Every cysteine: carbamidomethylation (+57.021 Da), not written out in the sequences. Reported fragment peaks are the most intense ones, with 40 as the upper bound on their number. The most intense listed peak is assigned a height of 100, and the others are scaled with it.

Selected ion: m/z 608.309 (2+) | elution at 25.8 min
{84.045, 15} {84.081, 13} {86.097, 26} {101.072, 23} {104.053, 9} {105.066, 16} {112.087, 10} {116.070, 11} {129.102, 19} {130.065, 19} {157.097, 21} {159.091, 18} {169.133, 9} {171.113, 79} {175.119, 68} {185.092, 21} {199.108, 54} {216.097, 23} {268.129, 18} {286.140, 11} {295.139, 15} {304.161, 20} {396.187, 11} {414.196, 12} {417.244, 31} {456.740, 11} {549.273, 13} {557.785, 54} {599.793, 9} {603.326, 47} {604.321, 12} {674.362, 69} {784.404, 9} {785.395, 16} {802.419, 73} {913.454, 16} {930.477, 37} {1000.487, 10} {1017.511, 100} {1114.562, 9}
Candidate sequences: {"TPSQQAWLER": "confident, 99%"}
PTMs: none
Share of listed intensity explained: 88%
From protein: Ribosomal RNA large subunit methyltransferase E (rlmE, Q9A7V4)
Position in protein: 26-35
Organism: Caulobacter vibrioides
Residues whose order the peaks leave open: none
Explained peaks: 1017.511 y8, 171.113 a2, 802.419 y6, 674.362 y5, 175.119 y1, 199.108 b2, 557.785 y9++, 603.326 y4, 930.477 y7, 417.244 y3, 86.097 imm L/I, 216.097 internal-SQ, 101.072 imm Q, 157.097 internal-PS-CO, 185.092 internal-PS, 304.161 y2, 268.129 b3-H2O, 159.091 imm W, 785.395 y6-NH3, 913.454 y7-NH3, 84.045 imm E-H2O, 549.273 y9-NH3++, 414.196 b4, 456.740 y7-H2O++, 286.140 b3, 396.187 b4-H2O, 1000.487 y8-NH3, 112.087 imm R-NH3, 784.404 y6-H2O, 1114.562 y9, 599.793 p-NH3++

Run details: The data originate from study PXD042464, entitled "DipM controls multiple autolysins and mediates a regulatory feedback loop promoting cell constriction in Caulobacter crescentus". organism=Caulobacter vibrioides. Experimental condition: strain: NA1000 derivative; material: cells; extract: anti-FLAG co-immunoprecipitation after formaldehyde crosslinking. Proteins were subjected to digestion with trypsin. MS2 spectra: HCD, acquired on Q Exactive Plus.